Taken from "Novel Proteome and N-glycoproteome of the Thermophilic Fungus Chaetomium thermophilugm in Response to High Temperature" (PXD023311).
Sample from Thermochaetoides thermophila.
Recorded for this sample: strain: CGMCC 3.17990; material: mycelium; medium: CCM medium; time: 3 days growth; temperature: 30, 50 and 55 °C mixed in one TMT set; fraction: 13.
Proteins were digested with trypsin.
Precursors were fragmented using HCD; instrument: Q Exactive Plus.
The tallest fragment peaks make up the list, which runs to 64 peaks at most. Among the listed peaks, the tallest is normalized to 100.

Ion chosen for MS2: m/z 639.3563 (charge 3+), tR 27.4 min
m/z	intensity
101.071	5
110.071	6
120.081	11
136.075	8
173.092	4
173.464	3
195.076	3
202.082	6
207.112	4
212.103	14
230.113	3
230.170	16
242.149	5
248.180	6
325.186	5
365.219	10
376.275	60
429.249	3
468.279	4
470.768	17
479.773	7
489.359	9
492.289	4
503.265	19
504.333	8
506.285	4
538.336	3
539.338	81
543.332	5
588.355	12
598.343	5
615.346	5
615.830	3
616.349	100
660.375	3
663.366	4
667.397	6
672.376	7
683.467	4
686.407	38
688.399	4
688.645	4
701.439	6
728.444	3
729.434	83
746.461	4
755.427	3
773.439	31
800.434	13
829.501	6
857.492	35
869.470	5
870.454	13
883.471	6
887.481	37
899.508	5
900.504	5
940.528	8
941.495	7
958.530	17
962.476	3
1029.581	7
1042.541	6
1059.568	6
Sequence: [TMT6plex]-EGSLLQTANSFYK[TMT6plex] (prob. 99%)
Chemical formula: C81[13C]8H140N18[15N]2O26
Error: +0.7 ppm
Backbone bonds with an ion: 9 of 12
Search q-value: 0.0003
Source protein: Protein transport protein SEC24 (CTHT_0048450, G0SB06)
Location: 500-512
Protein's organism: Chaetomium thermophilum
Fragment annotation:
101.071	5	imm Q
110.071	6	unknown
120.081	11	imm F
136.075	8	imm Y
173.092	4	internal TA
173.464	3	unknown
195.076	3	unknown
202.082	6	internal NS
207.112	4	unknown
212.103	14	internal QT-H2O
230.113	3	internal QT
230.170	16	cleaved tag
242.149	5	internal LQ
248.180	6	unknown
325.186	5	unknown
365.219	10	unknown
376.275	60	y1
429.249	3	unknown
468.279	4	unknown
470.768	17	unknown
479.773	7	unknown
489.359	9	unknown
492.289	4	unknown
503.265	19	b3
504.333	8	unknown
506.285	4	unknown
538.336	3	unknown
539.338	81	y2
543.332	5	unknown
588.355	12	a4
598.343	5	b4-H2O
615.346	5	unknown
615.830	3	unknown
616.349	100	b4
660.375	3	unknown
663.366	4	unknown
667.397	6	unknown
672.376	7	unknown
683.467	4	unknown
686.407	38	y3
688.399	4	unknown
688.645	4	unknown
701.439	6	a5
728.444	3	unknown
729.434	83	b5
746.461	4	unknown
755.427	3	y4-H2O
773.439	31	y4
800.434	13	unknown
829.501	6	a6
857.492	35	b6
869.470	5	y5-H2O
870.454	13	y5-NH3
883.471	6	unknown
887.481	37	y5
899.508	5	unknown
900.504	5	unknown
940.528	8	b7-H2O
941.495	7	y6-NH3
958.530	17	p²⁺
962.476	3	unknown
1029.581	7	b8
1042.541	6	y7-NH3
1059.568	6	y7